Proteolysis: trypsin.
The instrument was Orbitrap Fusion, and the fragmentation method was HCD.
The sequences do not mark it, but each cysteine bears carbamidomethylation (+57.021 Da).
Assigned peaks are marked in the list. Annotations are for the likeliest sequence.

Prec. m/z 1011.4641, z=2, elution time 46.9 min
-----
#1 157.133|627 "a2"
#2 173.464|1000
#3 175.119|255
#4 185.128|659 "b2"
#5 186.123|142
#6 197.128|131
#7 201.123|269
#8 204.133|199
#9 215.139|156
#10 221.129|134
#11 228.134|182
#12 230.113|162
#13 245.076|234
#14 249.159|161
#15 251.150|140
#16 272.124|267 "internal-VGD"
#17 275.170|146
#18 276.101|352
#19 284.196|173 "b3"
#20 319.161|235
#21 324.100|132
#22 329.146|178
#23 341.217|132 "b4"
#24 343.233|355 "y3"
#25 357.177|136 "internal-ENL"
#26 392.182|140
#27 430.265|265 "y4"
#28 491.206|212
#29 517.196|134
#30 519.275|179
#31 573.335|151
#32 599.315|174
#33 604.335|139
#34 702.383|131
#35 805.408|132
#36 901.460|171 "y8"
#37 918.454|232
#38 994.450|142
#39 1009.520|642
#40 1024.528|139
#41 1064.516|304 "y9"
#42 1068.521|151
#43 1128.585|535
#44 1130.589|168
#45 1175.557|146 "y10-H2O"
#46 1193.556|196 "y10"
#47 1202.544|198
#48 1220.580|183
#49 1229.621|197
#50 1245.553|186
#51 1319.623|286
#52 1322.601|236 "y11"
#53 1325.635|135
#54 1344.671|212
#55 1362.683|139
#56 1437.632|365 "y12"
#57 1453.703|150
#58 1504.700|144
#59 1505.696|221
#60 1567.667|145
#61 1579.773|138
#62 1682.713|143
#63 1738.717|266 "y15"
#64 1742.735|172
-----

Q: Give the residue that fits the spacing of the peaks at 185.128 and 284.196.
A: A gap of 99.068 fits valine (V), residue mass 99.068.

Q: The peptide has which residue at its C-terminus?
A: K, that is, lysine.

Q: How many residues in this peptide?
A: 18 residues in total.

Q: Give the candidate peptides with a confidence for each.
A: ALVGDEDEEYDENLSPVK (prob. 0.99)

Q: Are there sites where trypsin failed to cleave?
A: No missed cleavages.

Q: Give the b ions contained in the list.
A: b2, b3 and b4.

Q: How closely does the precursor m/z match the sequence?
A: The theoretical m/z is 1011.4629, which gives an error of +1.2 ppm.